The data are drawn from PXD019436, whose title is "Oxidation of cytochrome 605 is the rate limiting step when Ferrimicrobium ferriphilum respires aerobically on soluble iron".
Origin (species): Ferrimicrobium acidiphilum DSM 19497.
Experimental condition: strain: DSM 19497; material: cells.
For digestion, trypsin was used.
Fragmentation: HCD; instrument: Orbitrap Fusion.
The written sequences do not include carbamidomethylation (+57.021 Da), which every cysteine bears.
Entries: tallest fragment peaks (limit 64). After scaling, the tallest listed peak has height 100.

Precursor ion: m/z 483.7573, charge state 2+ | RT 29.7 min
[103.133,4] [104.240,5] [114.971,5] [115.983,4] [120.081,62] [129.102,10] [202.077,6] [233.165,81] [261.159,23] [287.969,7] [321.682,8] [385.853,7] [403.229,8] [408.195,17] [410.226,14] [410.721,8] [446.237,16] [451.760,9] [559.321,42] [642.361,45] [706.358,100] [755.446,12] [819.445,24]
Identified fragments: {"120.08": "immonium F", "129.10": "y1-H2O", "233.17": "a2", "261.16": "b2", "408.20": "b3", "410.23": "y7(2+)", "446.24": "y4", "451.76": "p-CH4SO(2+)", "559.32": "y5", "642.36": "y6-CH4SO", "706.36": "b6", "755.45": "y7-CH4SO", "819.45": "y7"}
Match: FLM[Oxidation]LNANK
Chance of being right: 99%
Modifications: oxidation on M3; Elemental formula: C43H71N11O12S; Monoisotopic mass: 965.5004 Da; Error: -0.4 ppm; Share of listed intensity explained: 88%; Cleavages seen: 5 of 7; Source protein: Putative transcriptional regulatory protein TcrX (tcrX, A0A0D8FY53); Organism: Ferrimicrobium acidiphilum; Measured neutral mass: 965.500 Da; Order not shown by the fragments: N5-A6, N7-K8